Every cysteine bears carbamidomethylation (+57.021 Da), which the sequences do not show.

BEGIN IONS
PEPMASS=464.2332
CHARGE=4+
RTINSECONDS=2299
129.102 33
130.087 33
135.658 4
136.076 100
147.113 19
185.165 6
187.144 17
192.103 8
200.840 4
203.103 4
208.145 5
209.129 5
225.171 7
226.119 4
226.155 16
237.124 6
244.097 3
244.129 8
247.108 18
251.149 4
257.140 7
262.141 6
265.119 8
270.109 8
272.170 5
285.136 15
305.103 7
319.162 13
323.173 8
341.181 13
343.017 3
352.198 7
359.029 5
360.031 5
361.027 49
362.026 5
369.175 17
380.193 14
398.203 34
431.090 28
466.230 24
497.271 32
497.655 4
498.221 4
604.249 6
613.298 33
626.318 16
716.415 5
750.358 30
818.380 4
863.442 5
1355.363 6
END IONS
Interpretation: KPN[Deamidated]GVEYTTIHFFGDK - 0.98
PTMs: deamidation on N3; Calculated mass: 1852.8996 Da; Mass error: +2.2 ppm; Share of listed intensity explained: 75%; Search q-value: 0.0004; Protein: Phosphomannomutase (SMACR_00611, A0A8S8ZKK7); Protein's organism: Sordaria macrospora; Observed mass: 1852.904 Da
Fragment assignments:
- imm. Y, 136.076
- b4, 398.203
- y1-NH3, 130.087
- y1-H2O, 129.102
- y5, 613.298
- b5, 497.271
- y6, 750.358
- y4, 466.230
- y1, 147.113
- int(YT-H2O), 247.108
- int(PN[Deamidated]GV), 369.175
- b2, 226.155
- b6, 626.318
- int(HF), 285.136
- b4-H2O, 380.193
- b3, 341.181
- y3, 319.162
- y2-H2O, 244.129
- int(YT), 265.119
- int(PN[Deamidated]G), 270.109
- b3-H2O, 323.173
- int(HF-CO), 257.140
- int(TIH), 352.198
- int(YT-CO), 237.124
- y2, 262.141
- b2-H2O, 208.145
- y7, 863.442
- b2-NH3, 209.129
- int(TT), 203.103
- int(PN[Deamidated]GVE), 498.221
- int(IH), 251.149

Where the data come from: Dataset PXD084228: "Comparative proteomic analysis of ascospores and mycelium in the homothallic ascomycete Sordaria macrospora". Organism: Sordaria macrospora. Conditions of this sample: genotype: wild type; medium: SWG medium. Digest: trypsin. How were the spectra acquired? On Q Exactive HF, using HCD.